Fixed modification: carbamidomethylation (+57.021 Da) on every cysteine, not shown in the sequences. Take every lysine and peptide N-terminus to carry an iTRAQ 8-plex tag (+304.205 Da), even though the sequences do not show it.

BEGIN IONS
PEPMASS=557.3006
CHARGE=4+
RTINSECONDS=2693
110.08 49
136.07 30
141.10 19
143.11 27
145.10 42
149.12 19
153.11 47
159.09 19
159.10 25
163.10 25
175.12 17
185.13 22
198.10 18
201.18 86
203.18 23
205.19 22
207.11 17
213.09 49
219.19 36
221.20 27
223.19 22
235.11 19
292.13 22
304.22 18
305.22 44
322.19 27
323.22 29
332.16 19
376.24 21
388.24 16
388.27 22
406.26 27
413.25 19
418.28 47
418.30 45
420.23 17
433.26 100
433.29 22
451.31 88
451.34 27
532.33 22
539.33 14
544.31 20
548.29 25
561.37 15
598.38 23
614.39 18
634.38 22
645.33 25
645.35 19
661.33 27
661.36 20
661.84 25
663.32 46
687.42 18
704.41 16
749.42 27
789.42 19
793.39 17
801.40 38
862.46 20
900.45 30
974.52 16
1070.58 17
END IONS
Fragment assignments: 433.26 -> b1 | 305.22 -> whole tag | 801.40 -> y7-NH3 | 900.45 -> y8-NH3 | 322.19 -> y2 | 548.29 -> y4 | 544.31 -> y10^2 | 661.36 -> y12^2 | 645.35 -> b3 | 1070.58 -> y10-NH3 | 175.12 -> y1 | 974.52 -> b6-H2O
Suggested sequence: QPDFISFGLVGGRPEFR (90%)
Modifications: only the fixed ones
Error: -7.5 ppm
Intensity explained: 21%
Source protein: Heparan sulfate proteoglycan 2 (HSPG2, A0ABI8AJX6)
Location: 3747-3763
Observed mass: 2225.173 Da

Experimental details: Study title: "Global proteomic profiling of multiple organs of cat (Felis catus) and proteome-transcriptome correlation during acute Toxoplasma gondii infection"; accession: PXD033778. The biological material was derived from Felis catus. The proteins were cleaved with trypsin. MS/MS acquired on TripleTOF 5600.